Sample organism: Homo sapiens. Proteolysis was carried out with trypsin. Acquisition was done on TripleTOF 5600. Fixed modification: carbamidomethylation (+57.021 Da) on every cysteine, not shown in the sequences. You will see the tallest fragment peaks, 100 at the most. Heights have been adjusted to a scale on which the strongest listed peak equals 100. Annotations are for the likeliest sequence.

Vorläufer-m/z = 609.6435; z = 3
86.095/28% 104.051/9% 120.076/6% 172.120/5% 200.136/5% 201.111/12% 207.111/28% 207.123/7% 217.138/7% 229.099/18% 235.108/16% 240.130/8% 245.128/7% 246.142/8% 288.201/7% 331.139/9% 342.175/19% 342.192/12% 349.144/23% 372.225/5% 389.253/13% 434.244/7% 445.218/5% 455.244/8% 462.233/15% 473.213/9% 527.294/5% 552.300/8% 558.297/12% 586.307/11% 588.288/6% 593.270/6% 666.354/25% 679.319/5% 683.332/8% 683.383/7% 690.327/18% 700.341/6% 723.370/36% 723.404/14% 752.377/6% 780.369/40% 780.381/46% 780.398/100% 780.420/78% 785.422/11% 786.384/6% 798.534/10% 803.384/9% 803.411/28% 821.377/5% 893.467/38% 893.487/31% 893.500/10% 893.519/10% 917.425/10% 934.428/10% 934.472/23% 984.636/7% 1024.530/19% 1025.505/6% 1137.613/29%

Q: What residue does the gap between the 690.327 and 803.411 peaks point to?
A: The interval measures 113.084 and matches leucine or isoleucine (L/I), residue mass 113.084.

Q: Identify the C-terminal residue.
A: Arginine, R.

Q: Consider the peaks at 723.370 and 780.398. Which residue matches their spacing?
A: The gap is 57.028, which matches glycine (G), residue mass 57.021.

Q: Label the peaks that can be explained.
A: 86.095 is immonium L/I, 104.051 is immonium M, 207.111 is a2+, 229.099 is PM internal, 235.108 is b2+, 288.201 is y2+, 331.139 is b3-H2O+, 349.144 is b3+, 372.225 is y3-NH3+, 389.253 is y3+, 462.233 is b4+, 586.307 is PMLML internal, 666.354 is y6+, 690.327 is b6+, 723.370 is y7+, 780.398 is y8+, 786.384 is b7-NH3+, 803.411 is b7+, 893.487 is y9+, 917.425 is b8-NH3+, 1024.530 is y10+, 1137.613 is y11+

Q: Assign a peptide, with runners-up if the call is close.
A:
* SFNLPMLMLGGGGYTIR 99%

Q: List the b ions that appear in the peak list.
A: b2, b3, b4, b6 and b7.